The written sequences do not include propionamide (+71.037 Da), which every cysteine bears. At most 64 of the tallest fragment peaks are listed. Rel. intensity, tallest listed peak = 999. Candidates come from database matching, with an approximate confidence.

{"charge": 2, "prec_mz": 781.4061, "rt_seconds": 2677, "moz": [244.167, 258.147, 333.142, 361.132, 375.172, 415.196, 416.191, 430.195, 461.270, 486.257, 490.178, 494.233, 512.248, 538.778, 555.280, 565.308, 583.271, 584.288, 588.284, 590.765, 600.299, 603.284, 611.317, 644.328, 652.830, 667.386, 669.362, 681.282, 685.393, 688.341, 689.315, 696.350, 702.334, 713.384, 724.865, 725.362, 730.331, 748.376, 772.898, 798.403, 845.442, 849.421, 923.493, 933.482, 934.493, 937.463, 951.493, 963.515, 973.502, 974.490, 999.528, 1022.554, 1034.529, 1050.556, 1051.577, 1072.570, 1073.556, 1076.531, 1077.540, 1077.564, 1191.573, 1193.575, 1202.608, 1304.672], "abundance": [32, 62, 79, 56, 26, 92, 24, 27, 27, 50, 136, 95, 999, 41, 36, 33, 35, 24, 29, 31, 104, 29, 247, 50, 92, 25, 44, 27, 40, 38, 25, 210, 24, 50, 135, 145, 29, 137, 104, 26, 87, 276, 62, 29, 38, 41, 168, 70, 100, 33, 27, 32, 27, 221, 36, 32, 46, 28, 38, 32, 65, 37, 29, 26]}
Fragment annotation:
b3	258.147
y5	415.196
internal SLDN	430.195
b5	486.257
y6	512.248
y11^2+	538.778
b11-18^2+	565.308
b6-17	583.271
b6	600.299
y7	611.317
y13-17^2+	644.328
y13^2+	652.830
a7	685.393
y14^2+	696.350
b7	713.384
y15^2+	724.865
y15^2+ 13C	725.362
y8	748.376
precursor-17^2+	772.898
y9	849.421
a9	923.493
b9-18	933.482
b9	951.493
b10	1050.556
y12	1191.573
y13	1304.672
Best match: IGSLDNITHVPGGGN(-17.03)K
Probability correct: 70%

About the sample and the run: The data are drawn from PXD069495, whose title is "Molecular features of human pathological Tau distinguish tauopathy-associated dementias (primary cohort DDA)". The analysed material came from Homo sapiens. The sample: material: cerebral cortex; clinical group: Alzheimer disease; extract: sarkosyl-insoluble fraction. Proteins were subjected to digestion with trypsin. The instrument was timsTOF Pro.